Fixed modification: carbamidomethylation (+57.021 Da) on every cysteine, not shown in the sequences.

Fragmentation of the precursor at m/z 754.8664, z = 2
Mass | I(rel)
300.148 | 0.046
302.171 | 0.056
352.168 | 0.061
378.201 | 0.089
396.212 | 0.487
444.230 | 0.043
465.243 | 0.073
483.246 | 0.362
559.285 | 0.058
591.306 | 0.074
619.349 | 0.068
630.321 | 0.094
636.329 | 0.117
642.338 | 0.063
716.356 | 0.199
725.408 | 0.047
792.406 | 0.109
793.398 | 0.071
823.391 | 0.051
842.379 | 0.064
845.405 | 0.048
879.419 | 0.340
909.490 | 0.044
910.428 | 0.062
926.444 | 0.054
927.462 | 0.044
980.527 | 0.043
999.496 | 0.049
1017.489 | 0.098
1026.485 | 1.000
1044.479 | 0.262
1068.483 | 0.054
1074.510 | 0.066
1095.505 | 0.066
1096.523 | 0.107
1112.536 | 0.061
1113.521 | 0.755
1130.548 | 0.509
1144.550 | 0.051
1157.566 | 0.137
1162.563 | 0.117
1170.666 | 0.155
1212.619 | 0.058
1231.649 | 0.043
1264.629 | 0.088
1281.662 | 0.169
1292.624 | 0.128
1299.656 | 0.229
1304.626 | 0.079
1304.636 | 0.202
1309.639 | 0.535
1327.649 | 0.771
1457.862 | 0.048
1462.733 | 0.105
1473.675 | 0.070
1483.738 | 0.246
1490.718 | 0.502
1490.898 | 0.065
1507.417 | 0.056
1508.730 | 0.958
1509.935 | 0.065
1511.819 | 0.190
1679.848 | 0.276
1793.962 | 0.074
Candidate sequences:
#1 GFFLNHYFSK(+86.04)Y	90%
Modifications: hydroxyisobutyrylation on K10; Formula: C76H97N15O18; Explained intensity: 58%; Backbone bonds with an ion: 8 of 10; From protein: Prostaglandin reductase-3 (Ptgr3, Q8BGC4); Position in protein: 302-312; Species: Mus musculus; Peptide ends: one end was not made by the enzyme
What each peak is: 396.212 -> y2, 483.246 -> y3, 630.321 -> y4, 1044.479 -> y7, 1157.566 -> y8, 1304.636 -> y9, 352.168 -> b3, 716.356 -> b6, 879.419 -> b7, 1026.485 -> b8, 1113.521 -> b9, 1327.649 -> b10, 378.201 -> y2-H2O, 1095.505 -> b9-H2O, 1309.639 -> b10-H2O, 1299.656 -> a10, 1508.730 -> prec, 302.171 -> int. SK(+86.04)

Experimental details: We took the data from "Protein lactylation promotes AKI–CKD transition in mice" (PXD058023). Organism of origin: Mus musculus. Sample conditions: material: kidney. The proteins had been digested by trypsin. Spectrometer: timsTOF Pro. These are deconvoluted peaks, so an ion of higher charge, the precursor included, can appear at its 1+ m/z.